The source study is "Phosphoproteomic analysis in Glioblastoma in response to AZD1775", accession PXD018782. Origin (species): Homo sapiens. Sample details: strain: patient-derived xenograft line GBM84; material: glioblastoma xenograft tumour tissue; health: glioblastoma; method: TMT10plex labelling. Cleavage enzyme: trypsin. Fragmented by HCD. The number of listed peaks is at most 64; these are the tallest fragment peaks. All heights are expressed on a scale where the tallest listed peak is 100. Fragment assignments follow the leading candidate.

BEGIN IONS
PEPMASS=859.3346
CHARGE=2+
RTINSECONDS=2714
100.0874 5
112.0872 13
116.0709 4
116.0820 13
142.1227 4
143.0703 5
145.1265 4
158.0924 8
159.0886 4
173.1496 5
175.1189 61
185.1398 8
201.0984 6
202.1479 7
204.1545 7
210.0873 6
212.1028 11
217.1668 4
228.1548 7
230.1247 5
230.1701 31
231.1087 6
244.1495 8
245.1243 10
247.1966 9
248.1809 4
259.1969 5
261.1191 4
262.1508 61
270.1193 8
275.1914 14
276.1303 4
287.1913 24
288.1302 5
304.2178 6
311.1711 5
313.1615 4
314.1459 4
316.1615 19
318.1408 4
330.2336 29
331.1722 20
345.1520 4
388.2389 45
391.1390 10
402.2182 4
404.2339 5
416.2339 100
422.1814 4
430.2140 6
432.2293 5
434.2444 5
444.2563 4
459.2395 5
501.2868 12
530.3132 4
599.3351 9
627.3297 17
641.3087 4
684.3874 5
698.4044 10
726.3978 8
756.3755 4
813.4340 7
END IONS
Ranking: no peptide assigned